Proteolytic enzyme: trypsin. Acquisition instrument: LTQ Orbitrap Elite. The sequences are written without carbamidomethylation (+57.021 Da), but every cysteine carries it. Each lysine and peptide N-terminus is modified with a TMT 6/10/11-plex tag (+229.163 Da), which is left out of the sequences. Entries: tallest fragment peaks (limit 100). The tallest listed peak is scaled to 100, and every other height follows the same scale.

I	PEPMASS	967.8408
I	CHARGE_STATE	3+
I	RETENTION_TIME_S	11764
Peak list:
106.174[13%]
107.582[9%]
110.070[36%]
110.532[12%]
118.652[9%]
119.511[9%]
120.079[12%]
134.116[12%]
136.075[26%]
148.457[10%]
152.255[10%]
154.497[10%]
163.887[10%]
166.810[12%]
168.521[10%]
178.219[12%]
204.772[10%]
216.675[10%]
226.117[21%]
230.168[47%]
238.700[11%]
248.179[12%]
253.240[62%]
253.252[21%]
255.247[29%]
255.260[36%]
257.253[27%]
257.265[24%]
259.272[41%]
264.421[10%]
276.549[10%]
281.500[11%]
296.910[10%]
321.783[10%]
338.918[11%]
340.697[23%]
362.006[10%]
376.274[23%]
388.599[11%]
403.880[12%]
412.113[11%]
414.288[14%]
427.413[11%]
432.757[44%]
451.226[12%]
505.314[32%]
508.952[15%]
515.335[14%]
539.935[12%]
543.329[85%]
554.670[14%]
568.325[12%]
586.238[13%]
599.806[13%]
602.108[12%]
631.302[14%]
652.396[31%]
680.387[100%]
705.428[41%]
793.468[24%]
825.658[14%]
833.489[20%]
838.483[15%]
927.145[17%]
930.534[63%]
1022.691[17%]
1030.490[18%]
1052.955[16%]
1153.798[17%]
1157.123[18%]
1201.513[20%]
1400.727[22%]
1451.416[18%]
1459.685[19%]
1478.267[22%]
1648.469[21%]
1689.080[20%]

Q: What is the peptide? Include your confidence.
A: ALEHIAFAYLFGDYMPQSIEK (0.99)

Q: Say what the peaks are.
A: 680.39 [b4+], 543.33 [b3+], 930.53 [y6+], 230.17 [cleaved tag], 432.76 [b6++], 705.43 [y4+], 110.07 [immonium H], 505.31 [y2+], 652.40 [a4+], 136.08 [immonium Y], 793.47 [b5+], 376.27 [y1+], 340.70 [b4++], 833.49 [y5+], 515.34 [a3+], 414.29 [b2+], 451.23 [EHIA internal], 120.08 [immonium F]